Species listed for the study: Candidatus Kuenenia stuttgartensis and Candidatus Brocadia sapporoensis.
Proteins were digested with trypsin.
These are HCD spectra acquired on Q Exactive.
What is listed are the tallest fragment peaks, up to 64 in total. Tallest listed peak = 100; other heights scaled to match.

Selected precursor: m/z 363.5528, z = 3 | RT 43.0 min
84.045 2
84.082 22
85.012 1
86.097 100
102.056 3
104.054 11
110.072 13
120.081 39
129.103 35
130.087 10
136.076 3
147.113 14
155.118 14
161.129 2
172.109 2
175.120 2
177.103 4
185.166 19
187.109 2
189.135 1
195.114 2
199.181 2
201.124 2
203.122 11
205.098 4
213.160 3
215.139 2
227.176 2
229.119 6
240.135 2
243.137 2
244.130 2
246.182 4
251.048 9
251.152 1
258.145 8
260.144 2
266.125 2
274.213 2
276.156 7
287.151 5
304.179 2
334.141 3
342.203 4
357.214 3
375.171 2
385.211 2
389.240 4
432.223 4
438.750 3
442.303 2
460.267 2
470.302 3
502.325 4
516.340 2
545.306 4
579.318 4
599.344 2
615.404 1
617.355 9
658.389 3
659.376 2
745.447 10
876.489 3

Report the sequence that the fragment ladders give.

The precursor is at m/z 363.5528, its charge is 3+, and its neutral mass is 1087.637 Da.

Series: y; read from: C-terminus; start: water plus a proton (19.018):
y1 147.113: +128.095 = K
y2 276.156: +129.043 = E
y3 389.240: +113.084 = L/I
y4 502.325: +113.085 = L/I
y5 617.355: +115.030 = D
y6 745.447: +128.092 = K
y7 876.489: +131.042 = M
From the end of the y ladder to the whole peptide (MH+): 212.15 = a gap that may be L/I + V (this step gives no order)

Together the steps give [212.15]MKDLLEK, with each open stretch written as its mass. Each L may be isoleucine.

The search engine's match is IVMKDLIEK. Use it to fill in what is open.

212.15 Da is IV, whose residues add up to 212.152.
Whole peptide: calculated 1087.631 Da, measured 1087.637.

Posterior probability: 0.99
Ion assignments:
- imm. E-H2O, 84.045
- imm. K-NH3, 84.082
- imm. L/I, 86.097
- imm. E, 102.056
- imm. M, 104.054
- y1-H2O, 129.103
- y1-NH3, 130.087
- y1, 147.113
- a2, 185.166
- internal LI-CO, 199.181
- internal DL-CO, 201.124
- b2, 213.160
- internal LI, 227.176
- internal DL, 229.119
- internal KD, 244.130
- y2-H2O, 258.145
- internal MK, 260.144
- y2, 276.156
- internal DLI, 342.203
- internal KDL, 357.214
- internal MKD, 375.171
- y3, 389.240
- y7++, 438.750
- internal KDLI, 470.302
- y4, 502.325
- y5-H2O, 599.344
- y5, 617.355
- y6, 745.447
- y7, 876.489